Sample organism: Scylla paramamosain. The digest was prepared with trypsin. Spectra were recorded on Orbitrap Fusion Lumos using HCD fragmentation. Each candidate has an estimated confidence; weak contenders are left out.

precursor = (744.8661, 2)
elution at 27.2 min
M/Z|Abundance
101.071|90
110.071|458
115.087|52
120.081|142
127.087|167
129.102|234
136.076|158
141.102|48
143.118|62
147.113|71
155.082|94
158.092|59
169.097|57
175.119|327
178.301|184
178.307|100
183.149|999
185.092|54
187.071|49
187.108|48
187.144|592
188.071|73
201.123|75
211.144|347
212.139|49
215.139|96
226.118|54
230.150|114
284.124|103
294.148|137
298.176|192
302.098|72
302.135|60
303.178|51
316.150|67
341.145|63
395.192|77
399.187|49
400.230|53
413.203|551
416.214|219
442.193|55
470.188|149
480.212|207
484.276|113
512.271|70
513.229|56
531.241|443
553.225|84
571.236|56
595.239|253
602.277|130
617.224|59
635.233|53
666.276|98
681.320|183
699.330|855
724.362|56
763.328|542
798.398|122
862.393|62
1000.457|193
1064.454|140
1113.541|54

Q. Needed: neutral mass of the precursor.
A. Evaluating 2 × (m/z − 1.00728) gives 1487.718 Da.

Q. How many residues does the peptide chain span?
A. Residue count: 14.

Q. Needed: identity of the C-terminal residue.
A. K, that is, lysine.

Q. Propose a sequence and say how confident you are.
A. TIPISDVPAN(deam)GEM(ox)K, 0.99

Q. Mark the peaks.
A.
* 129.102 = y(1)-H2O
* 147.113 = y(1)
* 187.144 = a(2)
* 215.139 = b(2)
* 230.150 = y(2)-CH4SO
* 284.124 = internal PAN(deam)
* 294.148 = y(2)
* 298.176 = internal PIS
* 302.098 = internal N(deam)GE
* 302.135 = internal SDV
* 316.150 = internal ISD
* 341.145 = internal PAN(deam)G
* 399.187 = internal SDVP
* 413.203 = internal PISD
* 416.214 = y(4)-CH4SO
* 470.188 = internal PAN(deam)GE
* 480.212 = y(4)
* 512.271 = internal PISDV
* 531.241 = y(5)-CH4SO
* 595.239 = y(5)
* 602.277 = y(6)-CH4SO
* 617.224 = internal PAN(deam)GEM(ox)
* 666.276 = y(6)
* 699.330 = y(7)-CH4SO
* 763.328 = y(7)
* 798.398 = y(8)-CH4SO
* 862.393 = y(8)
* 1000.457 = y(10)-CH4SO
* 1064.454 = y(10)
* 1113.541 = y(11)-CH4SO

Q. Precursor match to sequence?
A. The calculated m/z comes out at 744.8662, for an error of -0.1 ppm.